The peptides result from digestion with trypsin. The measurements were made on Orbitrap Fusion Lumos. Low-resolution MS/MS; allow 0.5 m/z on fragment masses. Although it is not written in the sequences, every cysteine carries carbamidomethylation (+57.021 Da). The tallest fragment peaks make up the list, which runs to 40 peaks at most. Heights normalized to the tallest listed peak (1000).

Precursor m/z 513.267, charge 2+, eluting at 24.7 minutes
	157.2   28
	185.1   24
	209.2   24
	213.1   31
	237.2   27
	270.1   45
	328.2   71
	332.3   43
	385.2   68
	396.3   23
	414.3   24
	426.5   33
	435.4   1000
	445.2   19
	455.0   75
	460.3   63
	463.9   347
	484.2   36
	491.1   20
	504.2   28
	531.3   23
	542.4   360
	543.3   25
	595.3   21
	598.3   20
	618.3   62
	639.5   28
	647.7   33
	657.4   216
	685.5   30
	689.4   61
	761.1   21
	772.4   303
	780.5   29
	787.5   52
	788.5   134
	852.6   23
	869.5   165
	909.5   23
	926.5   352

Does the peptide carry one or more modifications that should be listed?
No, none.

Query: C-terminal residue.
K (lysine).

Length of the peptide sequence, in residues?
Number of residues: 10.

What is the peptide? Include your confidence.
VGPDDPINAK, very strong, 99%

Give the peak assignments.
  157.2 b(2)
  332.3 y(3)
  435.4 y(8)^2
  445.2 y(4)
  463.9 y(9)^2
  484.2 b(5)
  542.4 y(5)
  543.3 y(5) isotope
  657.4 y(6)
  772.4 y(7)
  780.5 a(8)
  869.5 y(8)
  909.5 y(9)-NH3
  926.5 y(9)

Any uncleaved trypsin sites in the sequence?
No site was missed.

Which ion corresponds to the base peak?
The peak at m/z 435.4 comes from y(8)^2, that is, the last 8 residues (PDDPINAK), charge 2+.

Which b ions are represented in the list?
b2 and b5.

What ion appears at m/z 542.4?
The identity of the m/z 542.4 peak is y(5): the last 5 residues (PINAK), charge 1+.